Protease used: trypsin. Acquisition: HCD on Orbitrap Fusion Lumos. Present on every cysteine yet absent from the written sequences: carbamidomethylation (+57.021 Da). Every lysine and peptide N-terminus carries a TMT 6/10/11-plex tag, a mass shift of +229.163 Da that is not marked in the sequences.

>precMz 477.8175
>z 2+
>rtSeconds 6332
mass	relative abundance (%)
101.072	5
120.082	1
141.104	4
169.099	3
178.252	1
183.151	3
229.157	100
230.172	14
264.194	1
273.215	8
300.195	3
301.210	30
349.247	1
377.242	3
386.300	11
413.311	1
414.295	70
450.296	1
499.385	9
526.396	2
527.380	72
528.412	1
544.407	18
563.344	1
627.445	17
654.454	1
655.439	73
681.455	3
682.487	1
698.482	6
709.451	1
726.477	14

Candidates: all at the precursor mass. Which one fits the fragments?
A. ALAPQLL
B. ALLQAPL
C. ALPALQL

Chosen: B (ALLQAPL). How many b and y ions match? 2 for A, 7 for B and 2 for C.

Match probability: 95%
Marked peaks: 101.072 -> Q immonium, 141.104 -> int AP-28, 169.099 -> int AP, 229.157 -> y2, 230.172 -> cleaved tag, 273.215 -> a1, 300.195 -> y3, 301.210 -> b1, 386.300 -> a2, 414.295 -> b2, 499.385 -> a3, 527.380 -> b3, 627.445 -> a4, 655.439 -> b4, 698.482 -> a5, 709.451 -> b5-17, 726.477 -> b5